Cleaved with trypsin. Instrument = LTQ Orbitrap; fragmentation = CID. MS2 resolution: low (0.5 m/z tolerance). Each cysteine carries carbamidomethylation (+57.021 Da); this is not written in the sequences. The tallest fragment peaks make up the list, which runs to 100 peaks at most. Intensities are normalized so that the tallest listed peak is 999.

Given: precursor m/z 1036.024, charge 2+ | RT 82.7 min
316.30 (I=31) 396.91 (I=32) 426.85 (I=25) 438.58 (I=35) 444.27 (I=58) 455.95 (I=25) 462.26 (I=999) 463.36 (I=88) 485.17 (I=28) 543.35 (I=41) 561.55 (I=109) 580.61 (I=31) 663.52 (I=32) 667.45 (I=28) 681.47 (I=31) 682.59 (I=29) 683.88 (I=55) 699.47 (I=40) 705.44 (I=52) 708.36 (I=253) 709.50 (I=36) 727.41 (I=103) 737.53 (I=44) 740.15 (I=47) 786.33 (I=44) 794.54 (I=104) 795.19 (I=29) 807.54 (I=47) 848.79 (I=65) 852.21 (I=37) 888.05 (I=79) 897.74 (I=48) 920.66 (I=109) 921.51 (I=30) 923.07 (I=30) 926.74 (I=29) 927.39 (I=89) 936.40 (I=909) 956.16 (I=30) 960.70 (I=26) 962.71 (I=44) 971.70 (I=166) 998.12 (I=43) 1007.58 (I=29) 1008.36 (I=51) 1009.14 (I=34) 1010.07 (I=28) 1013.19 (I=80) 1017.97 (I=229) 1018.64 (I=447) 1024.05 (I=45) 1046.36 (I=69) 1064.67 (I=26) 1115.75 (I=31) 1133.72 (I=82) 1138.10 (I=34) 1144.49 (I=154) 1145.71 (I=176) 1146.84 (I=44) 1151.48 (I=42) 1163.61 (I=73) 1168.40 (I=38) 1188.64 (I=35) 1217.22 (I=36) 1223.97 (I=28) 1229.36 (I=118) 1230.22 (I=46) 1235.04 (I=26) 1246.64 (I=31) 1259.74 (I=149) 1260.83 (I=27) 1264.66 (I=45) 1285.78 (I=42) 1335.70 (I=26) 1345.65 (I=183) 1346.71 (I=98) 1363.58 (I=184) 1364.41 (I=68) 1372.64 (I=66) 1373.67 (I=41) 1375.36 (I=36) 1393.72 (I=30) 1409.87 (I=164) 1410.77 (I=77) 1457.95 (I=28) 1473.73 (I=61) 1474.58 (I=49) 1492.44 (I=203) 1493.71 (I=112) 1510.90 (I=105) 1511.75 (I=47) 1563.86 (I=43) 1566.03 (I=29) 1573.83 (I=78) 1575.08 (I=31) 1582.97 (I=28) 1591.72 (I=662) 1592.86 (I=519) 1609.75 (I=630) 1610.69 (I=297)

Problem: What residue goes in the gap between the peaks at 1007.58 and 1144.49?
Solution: With a residue mass of 137.06, histidine (H) matches the gap of 136.91.

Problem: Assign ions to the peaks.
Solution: 462.26 (y4), 561.55 (y5 +V), 708.36 (y6 +F), 807.54 (y7 +V), 920.66 (y8 +L), 1007.58 (y9 +S), 1144.49 (y10 +H), 1259.74 (y11 +D), 1372.64 (y12 +L), 1473.73 (y13 +T), 936.40 (y16++ +PWN), 971.70 (y17++ +A), 699.47 (b6), 927.39 (b8 +LD), 1064.67 (b9 +H), 1151.48 (b10 +S), 1264.66 (b11 +L), 1363.58 (b12 +V), 1510.90 (b13 +F), 1609.75 (b14 +V), 444.27 (y4-H2O), 543.35 (y5-H2O), 681.47 (b6-H2O), 1133.72 (b10-H2O), 1246.64 (b11-H2O), 1345.65 (b12-H2O), 1493.71 (b13-NH3), 1591.72 (b14-H2O), 794.54 (b7-H2O or y14++), 463.36 (y4 isotope), 709.50 (y6 isotope), 921.51 (y8 isotope), 1260.83 (y11 isotope), 1364.41 (b12 isotope), 1373.67 (y12 isotope), 1474.58 (y13 isotope), 1511.75 (b13 isotope), 1592.86 (b14-H2O isotope), 1610.69 (b14 isotope)

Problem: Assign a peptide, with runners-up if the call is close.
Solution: EAPWNTLDHSLVFVPMSK 99%